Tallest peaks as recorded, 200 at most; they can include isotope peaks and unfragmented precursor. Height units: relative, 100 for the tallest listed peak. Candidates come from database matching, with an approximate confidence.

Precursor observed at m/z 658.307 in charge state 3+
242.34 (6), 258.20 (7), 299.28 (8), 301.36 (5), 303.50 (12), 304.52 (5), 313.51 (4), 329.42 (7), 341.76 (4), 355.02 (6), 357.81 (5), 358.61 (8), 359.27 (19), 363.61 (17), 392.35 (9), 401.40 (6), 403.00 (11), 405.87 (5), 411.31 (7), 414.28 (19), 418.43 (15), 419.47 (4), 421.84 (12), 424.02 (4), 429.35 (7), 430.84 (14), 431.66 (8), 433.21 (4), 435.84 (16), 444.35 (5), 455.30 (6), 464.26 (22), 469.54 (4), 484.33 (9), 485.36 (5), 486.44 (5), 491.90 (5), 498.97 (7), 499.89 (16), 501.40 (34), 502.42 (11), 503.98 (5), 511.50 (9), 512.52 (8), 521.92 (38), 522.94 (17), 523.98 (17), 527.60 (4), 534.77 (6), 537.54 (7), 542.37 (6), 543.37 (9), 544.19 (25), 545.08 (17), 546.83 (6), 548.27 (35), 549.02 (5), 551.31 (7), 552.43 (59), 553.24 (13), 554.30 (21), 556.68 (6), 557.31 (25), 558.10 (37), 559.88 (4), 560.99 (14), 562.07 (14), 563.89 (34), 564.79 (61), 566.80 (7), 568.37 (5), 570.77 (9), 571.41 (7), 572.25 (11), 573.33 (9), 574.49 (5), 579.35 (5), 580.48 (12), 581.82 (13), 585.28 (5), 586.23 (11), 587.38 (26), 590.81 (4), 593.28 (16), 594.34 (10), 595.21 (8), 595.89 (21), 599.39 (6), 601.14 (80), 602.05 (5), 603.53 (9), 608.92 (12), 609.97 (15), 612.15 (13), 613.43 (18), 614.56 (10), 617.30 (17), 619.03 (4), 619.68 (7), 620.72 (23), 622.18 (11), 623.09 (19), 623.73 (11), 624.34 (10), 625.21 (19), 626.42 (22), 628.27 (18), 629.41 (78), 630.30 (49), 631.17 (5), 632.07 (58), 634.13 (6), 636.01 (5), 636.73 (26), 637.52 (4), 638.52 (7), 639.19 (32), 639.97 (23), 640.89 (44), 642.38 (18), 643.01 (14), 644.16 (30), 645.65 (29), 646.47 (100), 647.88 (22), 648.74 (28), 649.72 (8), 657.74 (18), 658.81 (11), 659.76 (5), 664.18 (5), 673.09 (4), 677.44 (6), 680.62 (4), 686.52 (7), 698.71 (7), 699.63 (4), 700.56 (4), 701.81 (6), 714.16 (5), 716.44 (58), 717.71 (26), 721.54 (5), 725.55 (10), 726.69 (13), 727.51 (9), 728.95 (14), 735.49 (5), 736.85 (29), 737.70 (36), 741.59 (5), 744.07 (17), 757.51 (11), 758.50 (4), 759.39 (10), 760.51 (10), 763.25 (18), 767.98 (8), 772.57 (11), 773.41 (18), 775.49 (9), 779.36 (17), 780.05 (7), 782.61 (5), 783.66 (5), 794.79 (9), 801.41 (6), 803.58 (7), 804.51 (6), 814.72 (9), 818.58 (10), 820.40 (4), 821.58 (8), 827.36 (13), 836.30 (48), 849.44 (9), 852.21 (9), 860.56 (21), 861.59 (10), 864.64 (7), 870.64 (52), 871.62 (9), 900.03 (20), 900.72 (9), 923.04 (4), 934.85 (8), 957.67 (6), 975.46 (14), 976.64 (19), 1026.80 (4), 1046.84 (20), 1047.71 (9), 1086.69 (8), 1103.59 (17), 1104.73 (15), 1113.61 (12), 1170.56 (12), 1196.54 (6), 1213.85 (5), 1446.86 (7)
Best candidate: unknown
Neutral mass: 1971.899 Da

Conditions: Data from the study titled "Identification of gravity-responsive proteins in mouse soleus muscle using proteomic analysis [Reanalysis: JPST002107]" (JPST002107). Organism: Mus musculus. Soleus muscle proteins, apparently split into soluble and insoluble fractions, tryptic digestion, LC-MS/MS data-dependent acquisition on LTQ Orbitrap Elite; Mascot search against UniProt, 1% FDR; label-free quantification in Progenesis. Protease: trypsin. Mass spectrometer LTQ Orbitrap Elite, fragmentation CID. Low-resolution MS/MS; allow 0.5 m/z on fragment masses.